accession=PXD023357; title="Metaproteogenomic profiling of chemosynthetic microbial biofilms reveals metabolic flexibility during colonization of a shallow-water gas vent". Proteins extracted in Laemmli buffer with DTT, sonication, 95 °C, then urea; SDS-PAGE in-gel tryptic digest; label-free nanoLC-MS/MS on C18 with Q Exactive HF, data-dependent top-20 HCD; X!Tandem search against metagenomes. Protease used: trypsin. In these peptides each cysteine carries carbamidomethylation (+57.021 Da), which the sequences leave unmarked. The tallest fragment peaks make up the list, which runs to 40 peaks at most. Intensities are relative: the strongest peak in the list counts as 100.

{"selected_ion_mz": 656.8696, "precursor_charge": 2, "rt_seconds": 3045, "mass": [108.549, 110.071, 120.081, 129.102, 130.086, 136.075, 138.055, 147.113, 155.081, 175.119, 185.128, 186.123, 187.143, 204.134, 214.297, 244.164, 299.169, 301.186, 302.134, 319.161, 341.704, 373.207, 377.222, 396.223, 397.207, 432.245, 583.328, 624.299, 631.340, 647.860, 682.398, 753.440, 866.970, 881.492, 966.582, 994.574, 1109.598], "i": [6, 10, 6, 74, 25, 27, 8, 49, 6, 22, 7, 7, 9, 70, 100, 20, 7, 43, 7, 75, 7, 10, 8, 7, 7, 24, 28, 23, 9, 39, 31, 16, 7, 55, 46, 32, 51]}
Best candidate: RAAGQVVAQLN(+0.98)GK - 50%; RAAGQVVAQIN(+0.98)GK - 50%
Leucine and isoleucine cannot be told apart here.
Observed mass: 1311.725 Da
Fragment ions (top candidate): 129.102 y1-H2O, 130.086 y1-NH3, 147.113 y1, 186.123 y2-H2O, 204.134 y2, 299.169 int. VAQ, 302.134 y3-NH3, 319.161 y3, 341.704 b7++, 377.222 b8++, 432.245 y4, 583.328 b6, 631.340 y6, 647.860 p-H2O++, 682.398 b7, 753.440 b8, 881.492 b9, 966.582 a10, 994.574 b10, 1109.598 b11